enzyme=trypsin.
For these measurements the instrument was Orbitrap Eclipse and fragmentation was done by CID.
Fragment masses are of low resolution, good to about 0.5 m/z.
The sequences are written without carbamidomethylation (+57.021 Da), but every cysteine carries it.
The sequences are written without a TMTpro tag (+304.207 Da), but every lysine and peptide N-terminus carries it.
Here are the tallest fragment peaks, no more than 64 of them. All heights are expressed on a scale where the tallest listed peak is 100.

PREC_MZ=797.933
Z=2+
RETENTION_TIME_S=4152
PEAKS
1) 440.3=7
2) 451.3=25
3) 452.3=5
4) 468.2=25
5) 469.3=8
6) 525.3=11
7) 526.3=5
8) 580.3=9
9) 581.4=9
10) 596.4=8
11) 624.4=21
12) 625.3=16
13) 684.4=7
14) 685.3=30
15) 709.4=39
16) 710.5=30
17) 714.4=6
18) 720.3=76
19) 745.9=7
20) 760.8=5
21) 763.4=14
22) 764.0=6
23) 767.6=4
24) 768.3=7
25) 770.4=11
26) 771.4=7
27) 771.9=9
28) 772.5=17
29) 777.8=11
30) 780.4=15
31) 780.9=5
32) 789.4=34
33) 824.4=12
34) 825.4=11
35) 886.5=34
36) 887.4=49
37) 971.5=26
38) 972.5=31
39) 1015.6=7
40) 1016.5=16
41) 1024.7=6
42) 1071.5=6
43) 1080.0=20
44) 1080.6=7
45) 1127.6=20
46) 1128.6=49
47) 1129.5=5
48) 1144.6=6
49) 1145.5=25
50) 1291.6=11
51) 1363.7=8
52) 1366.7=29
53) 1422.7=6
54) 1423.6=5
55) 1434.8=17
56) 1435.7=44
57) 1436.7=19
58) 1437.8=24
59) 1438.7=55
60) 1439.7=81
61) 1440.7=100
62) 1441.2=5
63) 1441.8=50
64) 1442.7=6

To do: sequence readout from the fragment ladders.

The uncharged mass of the precursor at m/z 797.933 (2+) is 1593.851 Da.

Here is the y series, read from the C-terminus and starting from water plus a proton (19.018):
y1 451.3: +432.3 = K(+304.21)
y2 580.3: +129.0 = E
y3 709.4: +129.1 = E
y4 824.4: +115.0 = D
y5 971.5: +147.1 = F
y 1127.6: +156.1 = a gap, perhaps R, or G + V
Whole peptide (MH+) minus the last y ion: 467.3 = Y with the terminal +304.21

Stepping through the b ions from the N-terminus, beginning from a proton (1.007):
b1 468.2: +467.2 = Y with the terminal +304.21
b2 525.3: +57.1 = G
b3 624.4: +99.1 = V
b4 771.4: +147.0 = F
b5 886.5: +115.1 = D
b6 1015.6: +129.1 = E
b7 1144.6: +129.0 = E
Beyond the last b ion, up to the whole peptide (MH+, less water): 432.2 = K(+304.21)

The matching sequence is YGVFDEEK, which has a calculated mass of 1593.854 Da.

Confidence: 99%
Marked peaks: a1 = 440.3, y1 = 451.3, y1 isotope = 452.3, b1 = 468.2, b1 isotope = 469.3, b2 = 525.3, b2 isotope = 526.3, y2 = 580.3, a3 = 596.4, b3 = 624.4, y3 = 709.4, b4 = 771.4, parent-H2O(2+) = 789.4, y4 = 824.4, b5 = 886.5, y5 = 971.5, b6 = 1015.6, y7 = 1127.6, b7 = 1144.6